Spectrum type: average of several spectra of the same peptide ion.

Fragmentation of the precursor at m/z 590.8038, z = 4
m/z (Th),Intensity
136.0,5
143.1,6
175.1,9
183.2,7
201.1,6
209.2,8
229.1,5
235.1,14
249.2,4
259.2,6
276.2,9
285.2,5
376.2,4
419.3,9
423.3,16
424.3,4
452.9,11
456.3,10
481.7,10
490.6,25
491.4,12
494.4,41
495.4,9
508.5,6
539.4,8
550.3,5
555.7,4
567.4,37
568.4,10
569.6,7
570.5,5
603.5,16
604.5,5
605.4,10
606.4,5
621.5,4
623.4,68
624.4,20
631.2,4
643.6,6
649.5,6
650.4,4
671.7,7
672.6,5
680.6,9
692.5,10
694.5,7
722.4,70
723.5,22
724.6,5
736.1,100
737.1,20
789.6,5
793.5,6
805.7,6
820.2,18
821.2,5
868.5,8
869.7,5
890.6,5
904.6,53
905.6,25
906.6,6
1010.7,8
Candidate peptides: {"PIAHAIWDPHFGQPAVEAFTR": "confident"}
Modified residues: none; Elemental formula: C111H158N30O28; Matched intensity: 64%; Bonds covered: 14 of 20; Source protein: Photosystem I P700 chlorophyll a apoprotein A2 (psaB, P04967); Protein's organism: Zea mays
Peak assignments: y1 (175.1) | y2 (276.2) | y3 (423.3) | y4 (494.4) | y5 (623.4) | y6 (722.4) | y7 (793.5) | y8 (890.6) | y12++ (680.6) | b4 (419.3) | b6 (603.5) | b7 (789.6) | b8 (904.6) | b8++ (452.9) | b11++ (643.6) | b13++ (736.1) | b15++ (820.2) | y2-NH3 (259.2) | y5-H2O (605.4) | a2 (183.2) | y3 M+1 (424.3) | y4 M+1 (495.4) | b6 M+1 (604.5) | y5 M+1 (624.4) | y6 M+1 (723.5) | b8 M+1 (905.6)

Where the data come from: Taxonomy: Zea mays. Dissociation method: HCD. Fragments were measured at unit resolution, so match them within 0.5 m/z.